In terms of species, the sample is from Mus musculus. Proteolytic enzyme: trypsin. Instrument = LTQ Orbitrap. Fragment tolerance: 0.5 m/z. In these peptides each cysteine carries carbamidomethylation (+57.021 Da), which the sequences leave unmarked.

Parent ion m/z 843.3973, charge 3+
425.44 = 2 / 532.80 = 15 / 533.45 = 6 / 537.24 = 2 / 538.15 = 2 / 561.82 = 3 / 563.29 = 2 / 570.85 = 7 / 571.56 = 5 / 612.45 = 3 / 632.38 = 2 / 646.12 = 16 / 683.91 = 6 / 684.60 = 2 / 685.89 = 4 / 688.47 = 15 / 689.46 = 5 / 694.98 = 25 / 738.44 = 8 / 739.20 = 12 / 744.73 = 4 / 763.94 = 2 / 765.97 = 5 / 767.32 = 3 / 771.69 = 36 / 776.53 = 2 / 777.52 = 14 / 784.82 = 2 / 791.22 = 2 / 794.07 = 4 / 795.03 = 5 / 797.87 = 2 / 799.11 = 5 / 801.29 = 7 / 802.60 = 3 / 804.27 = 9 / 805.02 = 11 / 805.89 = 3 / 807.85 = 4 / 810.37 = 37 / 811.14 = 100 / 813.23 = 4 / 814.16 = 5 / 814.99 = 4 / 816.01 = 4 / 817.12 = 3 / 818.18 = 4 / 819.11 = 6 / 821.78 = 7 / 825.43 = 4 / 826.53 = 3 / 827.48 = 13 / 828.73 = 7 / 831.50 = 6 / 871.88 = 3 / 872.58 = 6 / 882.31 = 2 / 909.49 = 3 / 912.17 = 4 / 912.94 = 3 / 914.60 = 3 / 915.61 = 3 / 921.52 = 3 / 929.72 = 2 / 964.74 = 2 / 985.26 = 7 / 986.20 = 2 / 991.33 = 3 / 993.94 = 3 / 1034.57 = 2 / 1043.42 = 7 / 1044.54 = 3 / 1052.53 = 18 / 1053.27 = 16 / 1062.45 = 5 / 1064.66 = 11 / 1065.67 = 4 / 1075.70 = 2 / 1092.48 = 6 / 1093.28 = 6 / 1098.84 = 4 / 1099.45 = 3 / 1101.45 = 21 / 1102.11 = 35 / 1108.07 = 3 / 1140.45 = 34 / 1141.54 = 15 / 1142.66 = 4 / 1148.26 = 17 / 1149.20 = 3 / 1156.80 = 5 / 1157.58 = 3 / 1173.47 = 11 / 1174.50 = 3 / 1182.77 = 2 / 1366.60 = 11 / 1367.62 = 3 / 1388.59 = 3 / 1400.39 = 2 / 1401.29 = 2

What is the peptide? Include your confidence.
TPQPCSRPAS(+79.97)PEPELLPELDSK
Estimated confidence: 95%
Lower-ranked matches: TPQPCS(+79.97)RPASPEPELLPELDSK - 5%

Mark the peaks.
mz,ion
532.80,b10-H3PO4^2
646.12,b12-H3PO4^2
688.47,y6
689.46,y6 M+1
694.98,b12^2
777.52,y20^3
811.14,precursor-H3PO4^3
827.48,b7
871.88,b16-H3PO4^2
914.60,y8
1052.53,y19-H3PO4^2
1053.27,y18^2
1064.66,b10-H3PO4
1065.67,b10-H3PO4 M+1
1101.45,y19^2
1140.45,y10
1141.54,y10 M+1
1148.26,b20^2
1366.60,y12
1367.62,y12 M+1
1388.59,b12

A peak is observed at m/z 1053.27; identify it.
Ion y18^2 is the peak at m/z 1053.27: the last 18 residues (CSRPASPEPELLPELDSK), charge 2+.

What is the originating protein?
Kinesin-like protein KIF1A (Kif1a, P33173), residues 1528 to 1549.